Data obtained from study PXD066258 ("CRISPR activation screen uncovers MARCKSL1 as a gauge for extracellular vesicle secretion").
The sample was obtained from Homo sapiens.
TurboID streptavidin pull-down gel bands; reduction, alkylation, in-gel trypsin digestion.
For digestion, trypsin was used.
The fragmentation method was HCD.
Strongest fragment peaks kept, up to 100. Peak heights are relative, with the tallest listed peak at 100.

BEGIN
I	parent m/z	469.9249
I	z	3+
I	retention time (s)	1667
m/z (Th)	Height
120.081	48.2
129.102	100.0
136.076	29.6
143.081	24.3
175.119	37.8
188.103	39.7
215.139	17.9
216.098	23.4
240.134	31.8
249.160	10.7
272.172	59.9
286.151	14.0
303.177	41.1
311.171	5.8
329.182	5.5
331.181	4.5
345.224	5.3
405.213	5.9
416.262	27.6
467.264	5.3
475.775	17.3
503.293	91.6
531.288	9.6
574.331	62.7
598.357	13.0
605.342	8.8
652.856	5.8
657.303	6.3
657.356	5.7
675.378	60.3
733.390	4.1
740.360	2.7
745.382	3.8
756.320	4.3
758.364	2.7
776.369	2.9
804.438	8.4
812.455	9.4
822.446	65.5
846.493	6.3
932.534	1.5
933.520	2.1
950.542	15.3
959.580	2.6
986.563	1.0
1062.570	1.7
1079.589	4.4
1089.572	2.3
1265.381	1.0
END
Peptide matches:
#1 NTLEKFTASIQR	99%
Elemental formula: C61H102N18O20
Explained intensity: 64%
Backbone bonds with an ion: 10 of 11
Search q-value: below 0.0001
Protein match: Structural maintenance of chromosomes protein 4 (SMC4, Q9NTJ3)
Taxon: Homo sapiens
Precursor neutral mass: 1406.753 Da
Ions assigned:
120.081 immonium F
175.119 y1
188.103 a2
215.139 int. TL
216.098 b2
286.151 y2-NH3
303.177 y2
311.171 b3-H2O
329.182 b3
405.213 int. EKF
416.262 y3
467.264 y8-NH3++
475.775 y8++
503.293 y4
531.288 y9-H2O++
574.331 y5
675.378 y6
733.390 b6
804.438 y7-H2O
822.446 y7
932.534 y8-H2O
933.520 y8-NH3
950.542 y8
1079.589 y9